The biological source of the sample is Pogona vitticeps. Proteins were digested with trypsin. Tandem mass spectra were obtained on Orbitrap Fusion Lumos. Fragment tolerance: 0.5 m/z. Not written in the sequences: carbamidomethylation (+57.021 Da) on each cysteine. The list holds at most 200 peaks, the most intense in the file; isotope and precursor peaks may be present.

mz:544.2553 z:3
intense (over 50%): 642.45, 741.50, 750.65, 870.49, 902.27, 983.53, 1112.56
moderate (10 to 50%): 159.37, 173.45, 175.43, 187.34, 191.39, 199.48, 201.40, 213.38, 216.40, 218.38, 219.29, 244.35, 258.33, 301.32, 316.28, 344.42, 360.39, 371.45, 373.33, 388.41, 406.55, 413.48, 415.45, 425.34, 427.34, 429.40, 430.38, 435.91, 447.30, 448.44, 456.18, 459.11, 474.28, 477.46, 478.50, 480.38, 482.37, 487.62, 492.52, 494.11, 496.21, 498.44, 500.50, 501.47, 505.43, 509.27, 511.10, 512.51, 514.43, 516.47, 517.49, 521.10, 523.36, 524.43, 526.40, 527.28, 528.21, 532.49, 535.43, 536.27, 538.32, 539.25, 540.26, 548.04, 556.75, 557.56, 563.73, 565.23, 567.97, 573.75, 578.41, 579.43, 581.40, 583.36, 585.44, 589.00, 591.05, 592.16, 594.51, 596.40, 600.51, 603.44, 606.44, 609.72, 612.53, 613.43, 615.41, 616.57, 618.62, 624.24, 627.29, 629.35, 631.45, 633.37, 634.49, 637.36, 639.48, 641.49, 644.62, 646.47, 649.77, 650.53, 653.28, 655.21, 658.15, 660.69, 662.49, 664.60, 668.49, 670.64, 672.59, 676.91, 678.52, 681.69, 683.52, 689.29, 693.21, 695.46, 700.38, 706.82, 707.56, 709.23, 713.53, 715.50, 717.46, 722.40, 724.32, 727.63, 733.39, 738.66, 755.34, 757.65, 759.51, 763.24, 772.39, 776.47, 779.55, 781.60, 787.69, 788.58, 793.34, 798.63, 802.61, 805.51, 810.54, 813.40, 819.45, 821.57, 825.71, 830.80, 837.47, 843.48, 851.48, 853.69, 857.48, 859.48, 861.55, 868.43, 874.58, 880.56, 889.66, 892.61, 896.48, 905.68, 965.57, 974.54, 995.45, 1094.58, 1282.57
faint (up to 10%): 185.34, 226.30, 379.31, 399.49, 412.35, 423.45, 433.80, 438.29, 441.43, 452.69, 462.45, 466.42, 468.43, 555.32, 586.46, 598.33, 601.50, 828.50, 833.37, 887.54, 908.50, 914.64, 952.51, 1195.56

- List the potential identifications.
  MSGGWELEVHGTEAK - 0.99

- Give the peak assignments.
  371.45 -> y7++, 435.91 -> y8++, 448.44 -> y4, 492.52 -> y9++, 505.43 -> y5, 642.45 -> y6, 678.52 -> y12++, 706.82 -> y13++, 741.50 -> y7, 750.65 -> y14++, 870.49 -> y8, 983.53 -> y9, 1112.56 -> y10

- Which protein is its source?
  Complement component 1 Q subcomponent-binding protein, mitochondrial (C1QBP, A0A6J0T656), residues 112 to 126.

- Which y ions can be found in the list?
  y4, y5, y6, y7, y8, y9, y10, y12, y13 and y14.

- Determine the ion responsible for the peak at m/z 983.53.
  m/z 983.53 is identified as y9, representing the last 9 residues (LEVHGTEAK), charge 1+.

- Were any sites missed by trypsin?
  Zero missed sites.